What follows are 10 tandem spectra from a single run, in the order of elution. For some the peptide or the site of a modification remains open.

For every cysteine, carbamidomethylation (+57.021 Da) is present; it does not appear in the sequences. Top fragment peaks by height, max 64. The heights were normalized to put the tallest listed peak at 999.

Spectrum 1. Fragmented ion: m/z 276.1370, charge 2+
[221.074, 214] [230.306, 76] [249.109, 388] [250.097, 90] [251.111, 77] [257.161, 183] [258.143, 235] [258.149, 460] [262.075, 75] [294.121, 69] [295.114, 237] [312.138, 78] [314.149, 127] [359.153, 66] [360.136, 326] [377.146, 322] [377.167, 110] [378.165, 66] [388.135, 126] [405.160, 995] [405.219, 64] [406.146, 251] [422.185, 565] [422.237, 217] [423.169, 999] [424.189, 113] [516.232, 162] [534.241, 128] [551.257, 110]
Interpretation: unassigned

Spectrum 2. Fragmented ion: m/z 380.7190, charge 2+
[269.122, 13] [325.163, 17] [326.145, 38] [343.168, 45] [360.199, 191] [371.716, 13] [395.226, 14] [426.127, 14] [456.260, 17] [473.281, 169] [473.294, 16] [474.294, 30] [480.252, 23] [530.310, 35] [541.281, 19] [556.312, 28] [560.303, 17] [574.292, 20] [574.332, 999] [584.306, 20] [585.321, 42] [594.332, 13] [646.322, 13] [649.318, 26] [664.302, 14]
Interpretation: SVTLGQR
Probability correct: 75%
Matched peaks: y5 at 574.332, y3 at 360.199, y4 at 473.281, y3-NH3 at 343.168, y5-H2O at 556.312, y4-NH3 at 456.260, parent-H2O++ at 371.716

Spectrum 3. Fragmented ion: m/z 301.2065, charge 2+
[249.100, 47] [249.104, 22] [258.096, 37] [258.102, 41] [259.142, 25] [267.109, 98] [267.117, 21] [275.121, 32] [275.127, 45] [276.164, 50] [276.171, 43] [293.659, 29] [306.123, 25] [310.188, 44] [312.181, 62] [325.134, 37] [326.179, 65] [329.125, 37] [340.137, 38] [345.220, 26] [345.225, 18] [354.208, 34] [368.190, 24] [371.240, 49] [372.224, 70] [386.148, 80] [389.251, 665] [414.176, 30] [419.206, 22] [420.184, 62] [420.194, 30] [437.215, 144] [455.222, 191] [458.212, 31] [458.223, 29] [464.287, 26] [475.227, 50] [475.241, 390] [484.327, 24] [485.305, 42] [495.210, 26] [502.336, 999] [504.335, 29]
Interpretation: not identified

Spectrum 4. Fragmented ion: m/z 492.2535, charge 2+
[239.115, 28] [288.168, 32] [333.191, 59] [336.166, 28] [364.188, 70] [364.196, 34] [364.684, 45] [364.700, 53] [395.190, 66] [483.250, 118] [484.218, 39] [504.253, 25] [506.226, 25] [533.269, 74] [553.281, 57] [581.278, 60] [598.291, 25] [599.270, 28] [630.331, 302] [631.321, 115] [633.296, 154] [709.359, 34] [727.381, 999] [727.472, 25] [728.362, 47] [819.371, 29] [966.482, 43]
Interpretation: QQPPAEWK
Probability correct: 85%
Matched peaks: y6 at 727.381, y5 at 630.331, b6-H2O at 633.296, parent-H2O++ at 483.250, y4 at 533.269, internal PPAEW at 581.278, y2 at 333.191, internal PAEW at 484.218, y6-H2O at 709.359, y6++ at 364.196, b7-H2O at 819.371, b3-H2O at 336.166, b2-H2O at 239.115, b5-H2O at 504.253

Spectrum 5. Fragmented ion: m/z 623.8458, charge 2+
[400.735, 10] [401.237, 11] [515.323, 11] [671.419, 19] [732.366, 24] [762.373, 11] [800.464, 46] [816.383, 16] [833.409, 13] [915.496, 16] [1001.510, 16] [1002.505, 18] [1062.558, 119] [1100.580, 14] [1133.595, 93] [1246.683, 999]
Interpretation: IAFDERPATVK
Probability correct: 99%
Matched peaks: parent at 1246.683, y9 at 1062.558, y10 at 1133.595, y7 at 800.464, b6 at 732.366, y6 at 671.419, b9 iso1 at 1002.505, b9 at 1001.510, y8 at 915.496, b10 at 1100.580, y4-NH3 at 401.237, y5 at 515.323, y7++ at 400.735

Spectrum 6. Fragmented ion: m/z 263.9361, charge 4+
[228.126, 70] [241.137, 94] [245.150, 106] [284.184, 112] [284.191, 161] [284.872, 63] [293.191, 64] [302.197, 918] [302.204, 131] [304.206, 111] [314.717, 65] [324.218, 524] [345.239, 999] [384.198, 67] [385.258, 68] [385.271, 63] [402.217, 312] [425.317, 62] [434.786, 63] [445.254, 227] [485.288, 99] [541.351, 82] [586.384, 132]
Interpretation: no peptide assigned

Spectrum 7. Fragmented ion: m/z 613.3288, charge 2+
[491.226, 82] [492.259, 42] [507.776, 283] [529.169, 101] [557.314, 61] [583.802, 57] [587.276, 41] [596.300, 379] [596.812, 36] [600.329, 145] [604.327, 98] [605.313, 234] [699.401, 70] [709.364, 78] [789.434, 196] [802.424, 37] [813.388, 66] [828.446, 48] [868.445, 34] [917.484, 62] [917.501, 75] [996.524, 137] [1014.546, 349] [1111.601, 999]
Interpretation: NPPQAILTEDK
Probability correct: 95%
Matched peaks: y10 at 1111.601, y9 at 1014.546, y9++ at 507.776, y5 at 605.313, y7 at 789.434, b5-NH3 at 491.226, y8 at 917.501

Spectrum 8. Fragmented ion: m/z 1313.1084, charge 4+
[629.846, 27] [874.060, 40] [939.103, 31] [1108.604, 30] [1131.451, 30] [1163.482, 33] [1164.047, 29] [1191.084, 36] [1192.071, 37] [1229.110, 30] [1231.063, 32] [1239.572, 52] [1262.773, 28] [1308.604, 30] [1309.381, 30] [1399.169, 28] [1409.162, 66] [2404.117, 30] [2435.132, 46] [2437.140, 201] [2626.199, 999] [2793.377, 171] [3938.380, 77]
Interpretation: no confident match

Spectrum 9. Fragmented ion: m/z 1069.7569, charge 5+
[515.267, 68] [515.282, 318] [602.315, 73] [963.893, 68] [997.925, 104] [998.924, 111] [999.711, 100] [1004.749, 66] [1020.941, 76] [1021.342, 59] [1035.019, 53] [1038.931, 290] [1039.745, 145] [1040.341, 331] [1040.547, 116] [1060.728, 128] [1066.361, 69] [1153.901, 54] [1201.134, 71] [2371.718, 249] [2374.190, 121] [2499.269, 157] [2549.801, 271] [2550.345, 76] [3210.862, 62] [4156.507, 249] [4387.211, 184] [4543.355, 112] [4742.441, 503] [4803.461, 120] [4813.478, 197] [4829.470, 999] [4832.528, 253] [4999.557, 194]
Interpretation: unidentified

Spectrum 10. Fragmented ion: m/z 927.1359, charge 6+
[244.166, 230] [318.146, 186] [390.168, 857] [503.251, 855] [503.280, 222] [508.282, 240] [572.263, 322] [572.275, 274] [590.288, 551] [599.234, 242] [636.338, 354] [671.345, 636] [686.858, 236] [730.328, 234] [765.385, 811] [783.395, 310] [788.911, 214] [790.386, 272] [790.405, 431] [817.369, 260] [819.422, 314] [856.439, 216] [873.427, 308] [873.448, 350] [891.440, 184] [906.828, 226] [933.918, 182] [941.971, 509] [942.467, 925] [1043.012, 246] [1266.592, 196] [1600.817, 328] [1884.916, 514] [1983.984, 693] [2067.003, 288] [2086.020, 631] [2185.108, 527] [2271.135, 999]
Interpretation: unidentified

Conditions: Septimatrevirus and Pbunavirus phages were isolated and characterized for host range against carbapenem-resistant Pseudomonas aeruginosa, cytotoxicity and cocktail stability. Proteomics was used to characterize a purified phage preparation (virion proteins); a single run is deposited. Proteins were proteolysed with trypsin. Spectrometer: timsTOF HT.